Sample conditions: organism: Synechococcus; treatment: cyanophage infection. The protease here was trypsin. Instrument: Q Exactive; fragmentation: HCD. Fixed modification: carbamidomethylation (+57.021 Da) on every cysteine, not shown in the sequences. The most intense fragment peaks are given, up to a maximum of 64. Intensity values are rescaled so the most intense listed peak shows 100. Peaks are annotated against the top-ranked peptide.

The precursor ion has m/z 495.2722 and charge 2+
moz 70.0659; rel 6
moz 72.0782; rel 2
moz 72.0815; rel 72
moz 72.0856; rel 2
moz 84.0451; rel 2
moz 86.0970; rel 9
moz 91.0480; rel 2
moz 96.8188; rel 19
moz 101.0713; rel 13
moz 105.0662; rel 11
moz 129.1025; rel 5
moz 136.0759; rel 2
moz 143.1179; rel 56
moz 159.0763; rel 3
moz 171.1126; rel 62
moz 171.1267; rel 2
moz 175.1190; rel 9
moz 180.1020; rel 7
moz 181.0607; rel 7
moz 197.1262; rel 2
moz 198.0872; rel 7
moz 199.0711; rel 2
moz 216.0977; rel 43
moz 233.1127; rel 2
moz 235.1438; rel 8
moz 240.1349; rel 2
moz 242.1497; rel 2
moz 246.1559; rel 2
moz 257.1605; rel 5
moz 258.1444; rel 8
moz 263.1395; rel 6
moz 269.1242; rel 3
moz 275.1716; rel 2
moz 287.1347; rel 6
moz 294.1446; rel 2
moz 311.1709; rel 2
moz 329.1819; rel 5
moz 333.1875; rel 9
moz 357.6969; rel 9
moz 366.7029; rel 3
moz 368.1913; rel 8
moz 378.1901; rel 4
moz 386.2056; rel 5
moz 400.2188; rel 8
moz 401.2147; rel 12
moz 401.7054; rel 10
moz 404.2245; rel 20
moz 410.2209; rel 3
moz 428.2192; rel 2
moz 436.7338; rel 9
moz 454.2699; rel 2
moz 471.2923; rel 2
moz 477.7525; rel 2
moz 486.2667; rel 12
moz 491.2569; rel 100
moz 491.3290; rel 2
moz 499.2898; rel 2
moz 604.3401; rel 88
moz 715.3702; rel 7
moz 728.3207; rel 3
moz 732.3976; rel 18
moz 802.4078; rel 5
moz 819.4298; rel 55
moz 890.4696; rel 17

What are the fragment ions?
72.08 → immonium V
84.05 → immonium Q-NH3
86.10 → immonium L/I
101.07 → immonium Q
143.12 → a2
159.08 → int. AS
171.11 → b2
175.12 → y1
198.09 → int. SQ-H2O
216.10 → int. SQ
240.13 → b3-H2O
242.15 → int. QL
246.16 → y2
258.14 → b3
269.12 → int. ASQ-H2O
287.13 → int. ASQ
311.17 → int. SQL-H2O
329.18 → int. SQL
333.19 → y3
357.70 → y7-H2O 2+
366.70 → y7 2+
368.19 → b4-H2O
386.21 → b4
400.22 → int. ASQL
401.21 → y8-H2O 2+
401.71 → y8-NH3 2+
404.22 → y4
410.22 → y8 2+
436.73 → y9-H2O 2+
471.29 → a5
486.27 → p-H2O 2+
491.26 → y5
499.29 → b5
604.34 → y6
715.37 → y7-NH3
732.40 → y7
802.41 → y8-NH3
819.43 → y8
890.47 → y9

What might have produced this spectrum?
VASQLSASAR
P(correct): 99%

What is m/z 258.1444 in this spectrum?
The peak at m/z 258.1444 is b3: the first 3 residues (VAS), charge 1+.

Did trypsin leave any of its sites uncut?
Missed sites: 0.

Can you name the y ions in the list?
y1, y2, y3, y4, y5, y6, y7, y8 and y9.